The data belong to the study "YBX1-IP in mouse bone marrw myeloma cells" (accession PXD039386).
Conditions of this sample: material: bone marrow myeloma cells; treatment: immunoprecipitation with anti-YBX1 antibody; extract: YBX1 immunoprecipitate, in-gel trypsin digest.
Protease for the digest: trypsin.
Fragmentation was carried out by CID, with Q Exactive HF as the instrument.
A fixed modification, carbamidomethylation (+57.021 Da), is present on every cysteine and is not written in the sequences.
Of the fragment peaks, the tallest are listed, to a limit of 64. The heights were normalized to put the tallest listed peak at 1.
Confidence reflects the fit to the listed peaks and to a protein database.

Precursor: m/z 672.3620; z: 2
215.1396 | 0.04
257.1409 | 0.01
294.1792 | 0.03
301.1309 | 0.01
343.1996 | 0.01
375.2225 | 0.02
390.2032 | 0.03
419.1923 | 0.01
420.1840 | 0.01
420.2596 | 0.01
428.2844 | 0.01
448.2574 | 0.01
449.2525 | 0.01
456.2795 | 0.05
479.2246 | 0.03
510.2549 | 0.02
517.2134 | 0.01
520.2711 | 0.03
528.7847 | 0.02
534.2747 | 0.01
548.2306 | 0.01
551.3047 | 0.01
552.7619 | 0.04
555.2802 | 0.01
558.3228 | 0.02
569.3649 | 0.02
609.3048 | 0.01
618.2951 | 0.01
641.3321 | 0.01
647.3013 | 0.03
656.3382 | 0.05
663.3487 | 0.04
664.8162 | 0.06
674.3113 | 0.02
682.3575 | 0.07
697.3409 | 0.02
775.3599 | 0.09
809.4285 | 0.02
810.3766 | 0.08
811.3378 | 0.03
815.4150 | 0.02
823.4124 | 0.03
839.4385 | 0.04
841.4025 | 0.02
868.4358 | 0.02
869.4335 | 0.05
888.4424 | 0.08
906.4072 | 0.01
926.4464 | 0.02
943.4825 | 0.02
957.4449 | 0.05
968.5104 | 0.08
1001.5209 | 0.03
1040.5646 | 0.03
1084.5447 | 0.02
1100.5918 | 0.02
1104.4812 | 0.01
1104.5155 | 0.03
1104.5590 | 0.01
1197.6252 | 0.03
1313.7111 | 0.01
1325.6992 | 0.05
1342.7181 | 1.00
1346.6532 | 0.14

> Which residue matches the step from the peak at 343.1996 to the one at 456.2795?
That is a gap of 113.0799, so it matches leucine or isoleucine (L/I) (residue mass 113.0841).

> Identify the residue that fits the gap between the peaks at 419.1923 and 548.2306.
Subtraction gives 129.0383, which matches the residue mass of glutamate (E) (129.0426).

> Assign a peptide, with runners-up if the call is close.
- KDVLLQVEDER, probability 99%

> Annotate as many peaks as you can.
b3 = 343.1996, y3 = 419.1923, a4 = 428.2844, b4 = 456.2795, y4 = 548.2306, b5 = 569.3649, y5 = 647.3013, prec-H2O^2 = 663.3487, y6 = 775.3599, y7 = 888.4424, y8 = 1001.5209, b9 = 1040.5646, y9 = 1100.5918, y10-H2O = 1197.6252

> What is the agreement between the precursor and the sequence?
Error +0.2 ppm vs. calculated m/z 672.3619.

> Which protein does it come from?
Myosin-9 (Myh9, Q8VDD5), residues 1845 to 1855.

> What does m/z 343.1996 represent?
The peak at m/z 343.1996 is assigned to b3, which represents the first 3 residues (KDV), charge 1+.